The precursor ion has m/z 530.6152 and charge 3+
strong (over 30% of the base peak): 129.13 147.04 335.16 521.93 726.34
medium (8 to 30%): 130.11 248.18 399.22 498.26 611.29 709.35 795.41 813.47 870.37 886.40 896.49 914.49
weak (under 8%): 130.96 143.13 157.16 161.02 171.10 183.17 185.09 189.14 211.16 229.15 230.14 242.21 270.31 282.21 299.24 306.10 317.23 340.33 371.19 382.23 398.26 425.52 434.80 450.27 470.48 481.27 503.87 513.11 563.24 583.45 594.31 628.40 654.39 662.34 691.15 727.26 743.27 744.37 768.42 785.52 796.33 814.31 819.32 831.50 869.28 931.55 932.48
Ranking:
1) EQIVKQSTELVC[+57.0215]R	0.45
2) RIQVGSPGC[+57.0215]C[+57.0215]IITK with an M+1 precursor	0.05
3) something else	0.50
Precursor neutral mass: 1588.824 Da
Annotated peaks, taking the likeliest candidate:
mz,ion
335.16,y2
371.19,b3
726.34,b6
813.47,b7
914.49,b8
521.93,b9 2+
628.40,b11 2+
157.16,y1-H2O
317.23,y2-H2O
709.35,b6-NH3
795.41,b7-H2O
896.49,b8-H2O
230.14,a2
727.26,b6 M+1
796.33,b7-H2O M+1
814.31,b7 M+1

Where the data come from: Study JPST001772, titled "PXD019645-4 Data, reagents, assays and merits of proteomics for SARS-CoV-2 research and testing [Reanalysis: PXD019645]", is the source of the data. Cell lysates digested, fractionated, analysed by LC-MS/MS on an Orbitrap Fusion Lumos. Cleavage enzyme: trypsin. Run on Orbitrap Fusion Lumos. Fragment m/z values are accurate only to about 0.5.